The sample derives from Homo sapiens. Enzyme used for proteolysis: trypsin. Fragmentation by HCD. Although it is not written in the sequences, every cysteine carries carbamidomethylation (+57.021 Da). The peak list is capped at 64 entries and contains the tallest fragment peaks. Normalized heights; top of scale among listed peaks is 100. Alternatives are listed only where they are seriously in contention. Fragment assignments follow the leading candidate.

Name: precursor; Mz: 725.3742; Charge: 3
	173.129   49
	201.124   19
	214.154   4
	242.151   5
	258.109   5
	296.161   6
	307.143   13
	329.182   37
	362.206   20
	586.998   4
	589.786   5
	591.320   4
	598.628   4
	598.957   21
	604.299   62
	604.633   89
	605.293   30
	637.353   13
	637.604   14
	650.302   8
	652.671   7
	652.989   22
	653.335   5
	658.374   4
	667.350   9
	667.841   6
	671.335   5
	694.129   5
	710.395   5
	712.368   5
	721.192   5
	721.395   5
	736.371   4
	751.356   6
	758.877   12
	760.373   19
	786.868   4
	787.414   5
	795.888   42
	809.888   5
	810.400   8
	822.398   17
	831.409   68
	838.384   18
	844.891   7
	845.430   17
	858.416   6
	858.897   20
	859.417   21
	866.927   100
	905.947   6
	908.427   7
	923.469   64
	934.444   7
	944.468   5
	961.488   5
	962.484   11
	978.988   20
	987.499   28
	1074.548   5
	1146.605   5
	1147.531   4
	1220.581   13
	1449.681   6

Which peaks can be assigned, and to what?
{"362.206": "y4", "1220.581": "y11", "760.373": "y14²⁺ +ADL", "795.888": "y15²⁺ +A", "831.409": "y16²⁺ +A", "866.927": "y17²⁺ +A", "923.469": "y18²⁺ +L", "987.499": "y19²⁺ +Q", "201.124": "b2 +SL", "329.182": "b3 +Q", "978.988": "b19²⁺", "822.398": "y16-H2O²⁺", "858.416": "y17-NH3²⁺", "173.129": "a2", "214.154": "internal-LQ-CO", "242.151": "internal-LQ", "258.109": "internal-AAD"}

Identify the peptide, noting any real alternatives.
SLQLAAAADLSENKREDGSAK
Match confidence: confident
Next best: none close